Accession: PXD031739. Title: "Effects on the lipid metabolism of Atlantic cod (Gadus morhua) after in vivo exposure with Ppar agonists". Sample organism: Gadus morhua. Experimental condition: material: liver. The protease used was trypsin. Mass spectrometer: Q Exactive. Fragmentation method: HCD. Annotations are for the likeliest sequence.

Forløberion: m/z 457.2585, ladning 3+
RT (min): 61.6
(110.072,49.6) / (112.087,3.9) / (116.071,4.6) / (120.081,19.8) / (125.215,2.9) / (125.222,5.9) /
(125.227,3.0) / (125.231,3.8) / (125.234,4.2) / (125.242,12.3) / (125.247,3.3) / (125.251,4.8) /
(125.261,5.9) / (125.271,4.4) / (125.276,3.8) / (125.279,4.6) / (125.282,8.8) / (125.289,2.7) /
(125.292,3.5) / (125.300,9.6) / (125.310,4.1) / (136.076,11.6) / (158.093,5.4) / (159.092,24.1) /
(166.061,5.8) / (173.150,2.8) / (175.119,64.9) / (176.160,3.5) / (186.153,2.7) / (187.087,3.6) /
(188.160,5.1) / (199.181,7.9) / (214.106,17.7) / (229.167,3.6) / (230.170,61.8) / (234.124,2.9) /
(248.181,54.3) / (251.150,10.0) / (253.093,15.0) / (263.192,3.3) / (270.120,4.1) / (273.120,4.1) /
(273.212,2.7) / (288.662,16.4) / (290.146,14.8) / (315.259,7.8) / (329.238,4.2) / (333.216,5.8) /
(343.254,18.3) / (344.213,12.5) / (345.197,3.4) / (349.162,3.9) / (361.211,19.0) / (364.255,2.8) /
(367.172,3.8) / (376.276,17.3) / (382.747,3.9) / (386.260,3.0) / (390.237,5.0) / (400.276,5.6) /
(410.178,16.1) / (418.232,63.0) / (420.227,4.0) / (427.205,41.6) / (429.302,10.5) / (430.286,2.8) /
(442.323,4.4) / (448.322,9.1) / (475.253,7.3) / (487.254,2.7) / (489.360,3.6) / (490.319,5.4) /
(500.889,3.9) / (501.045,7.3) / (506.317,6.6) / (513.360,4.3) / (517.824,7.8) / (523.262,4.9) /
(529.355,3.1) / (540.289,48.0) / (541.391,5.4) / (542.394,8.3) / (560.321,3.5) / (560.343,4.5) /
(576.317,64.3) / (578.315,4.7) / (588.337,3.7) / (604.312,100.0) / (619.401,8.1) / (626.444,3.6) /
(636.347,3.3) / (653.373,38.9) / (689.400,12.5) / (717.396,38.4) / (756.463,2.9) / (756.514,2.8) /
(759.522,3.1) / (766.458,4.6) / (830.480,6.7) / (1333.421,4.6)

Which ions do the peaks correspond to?
175.119 [y1]; 290.146 [y2]; 427.205 [y3]; 214.106 [y3^2+]; 540.289 [y4]; 653.373 [y5]; 766.458 [y6]; 361.211 [b1]; 418.232 [b2]; 604.312 [b3]; 717.396 [b4]; 830.480 [b5]; 158.093 [y1-NH3]; 273.120 [y2-NH3]; 410.178 [y3-NH3]; 523.262 [y4-NH3]; 636.347 [y5-NH3]; 333.216 [a1]; 390.237 [a2]; 576.317 [a3]; 689.400 [a4]; 251.150 [IH internal]; 253.093 [HD internal]; 110.072 [immonium H]; 112.087 [immonium R-NH3]; 159.092 [immonium W]; 230.170 [tag ion]

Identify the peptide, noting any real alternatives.
* [TMT6plex]-MGWILIHDR: 0.99

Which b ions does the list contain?
b1, b2, b3, b4 and b5.

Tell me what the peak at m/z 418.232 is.
The peak at m/z 418.232 belongs to b2, i.e. the first 2 residues (MG), charge 1+.

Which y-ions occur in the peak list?
y1, y2, y3, y4, y5 and y6.